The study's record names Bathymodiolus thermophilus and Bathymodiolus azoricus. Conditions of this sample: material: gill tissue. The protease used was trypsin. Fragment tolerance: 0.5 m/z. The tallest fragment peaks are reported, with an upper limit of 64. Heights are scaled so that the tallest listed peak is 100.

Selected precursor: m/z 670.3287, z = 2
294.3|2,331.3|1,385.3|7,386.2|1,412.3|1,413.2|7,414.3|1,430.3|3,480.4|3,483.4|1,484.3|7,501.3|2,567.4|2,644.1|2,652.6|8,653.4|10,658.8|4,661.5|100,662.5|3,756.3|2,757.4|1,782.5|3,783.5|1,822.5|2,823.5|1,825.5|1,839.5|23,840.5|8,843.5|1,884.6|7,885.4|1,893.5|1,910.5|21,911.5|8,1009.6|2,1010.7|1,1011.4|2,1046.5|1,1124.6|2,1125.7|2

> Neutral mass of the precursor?
With 1.00728 as the proton mass, (m/z − 1.00728) × 2 = 1338.643 Da.

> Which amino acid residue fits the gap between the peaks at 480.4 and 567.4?
The gap is 87.0, which matches serine (S), residue mass 87.0.

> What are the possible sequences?
  QSDVAGNTSSVFK 0.99

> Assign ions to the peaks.
m/z 661.5: parent-H2O(2+)
m/z 839.5: y8
m/z 910.5: y9
m/z 911.5: y9 13C
m/z 840.5: y8 13C
m/z 413.2: b4-NH3
m/z 484.3: b5-NH3
m/z 430.3: b4
m/z 782.5: y7
m/z 480.4: y4
m/z 501.3: b5
m/z 294.3: y2
m/z 567.4: y5
m/z 1009.6: y10
m/z 1010.7: y10 13C
m/z 1046.5: b11
m/z 783.5: y7 13C
m/z 414.3: b4-NH3 13C

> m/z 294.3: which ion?
The peak at m/z 294.3 belongs to y2, i.e. the last 2 residues (FK), charge 1+.

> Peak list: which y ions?
y2, y4, y5, y7, y8, y9 and y10.